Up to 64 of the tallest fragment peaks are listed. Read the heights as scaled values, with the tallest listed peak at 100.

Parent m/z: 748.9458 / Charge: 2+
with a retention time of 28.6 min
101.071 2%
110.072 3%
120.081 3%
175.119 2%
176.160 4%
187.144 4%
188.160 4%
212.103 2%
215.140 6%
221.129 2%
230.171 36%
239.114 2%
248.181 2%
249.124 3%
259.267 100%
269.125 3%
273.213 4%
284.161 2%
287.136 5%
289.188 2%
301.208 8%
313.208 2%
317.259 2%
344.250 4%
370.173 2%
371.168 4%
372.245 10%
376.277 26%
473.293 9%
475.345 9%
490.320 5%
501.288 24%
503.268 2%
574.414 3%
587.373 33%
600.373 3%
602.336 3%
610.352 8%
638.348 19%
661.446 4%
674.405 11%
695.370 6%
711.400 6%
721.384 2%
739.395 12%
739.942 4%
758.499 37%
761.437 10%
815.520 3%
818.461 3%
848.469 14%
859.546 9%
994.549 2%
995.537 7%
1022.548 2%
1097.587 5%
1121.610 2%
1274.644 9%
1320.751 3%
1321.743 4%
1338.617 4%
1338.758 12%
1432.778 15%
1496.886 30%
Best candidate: [+229.1629]-AAEHTPSVVK[+229.1629]
Probability: 0.99
Elemental formula: C61[13C]8H115N15[15N]2O19
Theoretical neutral mass: 1495.8764 Da
Share of listed intensity explained: 47%
Bonds covered: 9 of 9
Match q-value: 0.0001
Observed mass: 1495.877 Da
Order not shown by the fragments: none
Matched peaks: immonium H at 110.072 | intact tag at 230.171 | a(1) at 273.213 | int PSV at 284.161 | b(1) at 301.208 | a(2) at 344.250 | b(2) at 372.245 | y(1) at 376.277 | a(3) at 473.293 | y(2) at 475.345 | b(3) at 501.288 | y(3) at 574.414 | a(4) at 610.352 | b(4) at 638.348 | y(4) at 661.446 | a(5) at 711.400 | b(5)-H2O at 721.384 | b(5) at 739.395 | p-H2O++ at 739.942 | y(5) at 758.499 | y(6) at 859.546 | a(8) at 994.549 | b(8) at 1022.548 | b(9) at 1121.610 | p at 1496.886

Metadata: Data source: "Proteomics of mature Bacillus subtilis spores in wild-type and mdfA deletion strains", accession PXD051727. Sample organism: Bacillus subtilis PY79. The sample: strain: PY79; material: mature spores; extract: high pH reversed-phase peptide fraction; fraction: 4. Digest: trypsin. Mass spectrometer: Orbitrap Fusion.